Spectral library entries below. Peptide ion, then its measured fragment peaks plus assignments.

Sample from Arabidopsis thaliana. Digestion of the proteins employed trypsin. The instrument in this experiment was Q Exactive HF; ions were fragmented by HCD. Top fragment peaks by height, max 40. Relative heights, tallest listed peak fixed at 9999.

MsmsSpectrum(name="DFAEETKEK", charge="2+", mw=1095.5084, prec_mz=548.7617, masses=[84.045, 84.081, 101.071, 102.056, 120.081, 129.103, 130.086, 147.113, 172.108, 173.093, 175.087, 190.086, 201.087, 217.097, 230.151, 235.108, 237.475, 240.134, 258.144, 263.103, 276.155, 302.163, 305.184, 306.187, 323.172, 334.139, 359.193, 404.250, 419.888, 470.228, 505.304, 599.264, 616.331, 617.287, 634.345, 688.315, 745.377, 763.386, 816.409, 834.419], heights=[192, 913, 243, 190, 3108, 3012, 231, 608, 231, 692, 1400, 286, 881, 595, 938, 9999, 160, 176, 580, 2275, 518, 255, 157, 184, 147, 252, 262, 655, 147, 207, 884, 175, 264, 156, 882, 299, 541, 961, 185, 1755], ann=["immonium E-H2O", "immonium K-NH3", "", "immonium E", "immonium F", "y1-H2O+", "y1-NH3+", "y1+", "", "int AE-CO", "", "", "int AE", "", "int TK", "a2+", "", "", "y2-H2O+", "b2+", "y2+", "", "", "", "", "b3+", "int ETK", "y3+", "", "", "y4+", "", "y5-H2O+", "", "y5+", "", "y6-H2O+", "y6+", "y7-H2O+", "y7+"])
Confidence: secure

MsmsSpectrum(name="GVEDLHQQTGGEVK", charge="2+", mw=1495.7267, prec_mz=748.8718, masses=[110.072, 129.103, 130.087, 147.113, 157.097, 227.065, 244.093, 245.077, 246.182, 251.150, 266.125, 286.139, 345.141, 357.215, 401.167, 455.189, 486.255, 489.266, 492.250, 495.223, 590.310, 623.317, 651.310, 668.334, 700.357, 701.350, 716.366, 718.375, 731.338, 738.314, 779.368, 828.418, 829.405, 837.382, 846.432, 907.427, 983.494, 1122.517, 1211.608, 1251.563], heights=[5058, 9999, 4104, 5375, 3161, 724, 991, 1293, 3518, 962, 1130, 928, 676, 613, 1312, 665, 566, 1612, 1865, 674, 1789, 1382, 2112, 753, 692, 1138, 661, 1337, 581, 1319, 1518, 682, 2292, 642, 1760, 895, 3061, 784, 626, 1717], ann=["immonium H", "a2+", "y1-NH3+", "y1+", "b2+", "int ED-H2O", "int GGE", "int ED", "y2+", "int LH", "int HQ", "b3+", "int TGGE", "y3-H2O+", "b4+", "", "", "y5+", "y9++", "int EDLH", "y6+", "a6+", "b6+", "", "y7-H2O+", "y7-NH3+", "", "y7+", "", "", "b7+", "y8-H2O+", "y8-NH3+", "", "y8+", "b8+", "y9+", "b11+", "y11+", "b12+"])
Confidence: secure

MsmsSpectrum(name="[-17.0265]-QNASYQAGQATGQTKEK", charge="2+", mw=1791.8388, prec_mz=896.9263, masses=[129.102, 131.082, 136.076, 186.088, 200.103, 223.109, 226.083, 230.150, 251.103, 252.096, 258.145, 269.124, 276.154, 292.129, 297.120, 302.180, 339.129, 349.115, 356.157, 366.141, 379.162, 384.152, 404.250, 501.211, 505.298, 529.204, 547.218, 637.334, 690.385, 746.311, 791.428, 862.460, 972.486, 973.488, 990.510, 1047.543, 1100.564, 1118.577, 1229.613, 1246.638], heights=[2273, 584, 5097, 625, 550, 2232, 2146, 1568, 1232, 1022, 702, 1947, 1141, 1739, 5063, 1152, 1266, 1218, 1927, 9999, 560, 5478, 1078, 2043, 2370, 5000, 1138, 701, 2519, 2282, 3532, 3672, 549, 1698, 635, 7284, 1442, 5912, 2790, 1175], ann=["y1-H2O+", "", "immonium Y", "int NA", "int QA", "int SY-CO", "b2+", "int TK", "int SY", "", "y2-H2O+", "a3+", "y2+", "int YQ", "b3+", "", "", "", "a4+", "b4-H2O+", "int SYQ", "b4+", "y3+", "", "y4+", "b5-H2O+", "b5+", "", "y6+", "b7+", "y7+", "y8+", "", "y9-NH3+", "y9+", "y10+", "y11-H2O+", "y11+", "y12-NH3+", "y12+"])
Confidence: secure

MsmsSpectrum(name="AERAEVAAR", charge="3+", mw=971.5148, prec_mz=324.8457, masses=[60.056, 70.066, 72.081, 84.045, 84.081, 86.097, 98.097, 101.071, 102.056, 110.071, 112.087, 115.087, 116.071, 120.081, 136.076, 141.102, 142.087, 155.082, 158.092, 175.119, 186.090, 193.097, 201.087, 229.130, 231.113, 246.157, 269.123, 282.146, 300.165, 302.173, 317.193, 327.168, 329.195, 340.162, 357.189, 386.724, 400.236, 416.261, 529.271, 557.268], heights=[1112, 3488, 9999, 3213, 2313, 2873, 430, 1105, 2573, 611, 2075, 1948, 1295, 3957, 2484, 582, 512, 482, 2146, 5449, 536, 1332, 565, 1063, 2905, 2480, 600, 647, 565, 1415, 5561, 2472, 964, 436, 1925, 467, 489, 1300, 1322, 1461], ann=["", "", "immonium V", "immonium E-H2O", "", "", "", "", "immonium E", "", "immonium R-NH3", "", "", "", "", "", "", "", "y1-NH3+", "y1+", "", "", "b2+", "y2-NH3+", "", "y2+", "", "", "y3-NH3+", "", "y3+", "", "a3+", "b3-NH3+", "b3+", "y7++", "", "y4+", "a5+", "b5+"])
Confidence: secure

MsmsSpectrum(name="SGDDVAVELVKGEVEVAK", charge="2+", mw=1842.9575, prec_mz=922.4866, masses=[129.102, 130.087, 143.118, 147.113, 171.113, 187.108, 218.151, 229.118, 260.089, 286.139, 288.082, 300.156, 302.171, 317.218, 342.203, 357.104, 375.115, 413.239, 415.182, 428.180, 429.161, 446.188, 446.261, 456.173, 474.182, 527.208, 543.279, 545.219, 642.347, 713.387, 731.393, 755.428, 859.487, 886.416, 925.536, 958.554, 1071.640, 1200.682, 1299.751, 1370.790], heights=[4143, 1714, 1640, 2514, 1650, 1216, 3901, 1817, 2990, 2126, 1385, 1349, 1268, 1745, 1649, 2654, 9999, 1465, 1233, 1498, 1395, 3501, 1793, 1728, 2524, 2812, 2129, 2462, 3459, 1688, 5317, 1427, 5571, 1474, 1339, 2822, 2837, 4702, 2707, 3105], ann=["y1-H2O+", "y1-NH3+", "int VA-CO", "y1+", "int VA", "", "y2+", "int VE", "b3+", "int DVA", "int GDD", "int AVE", "", "y3+", "int VEL", "b4-H2O+", "b4+", "int AVEL", "int GEVE", "", "", "a5+", "y4+", "b5-H2O+", "b5+", "b6-H2O+", "", "b6+", "", "y7-H2O+", "y7+", "", "y8+", "b9+", "", "y9+", "y10+", "y11+", "y12+", "y13+"])
Confidence: secure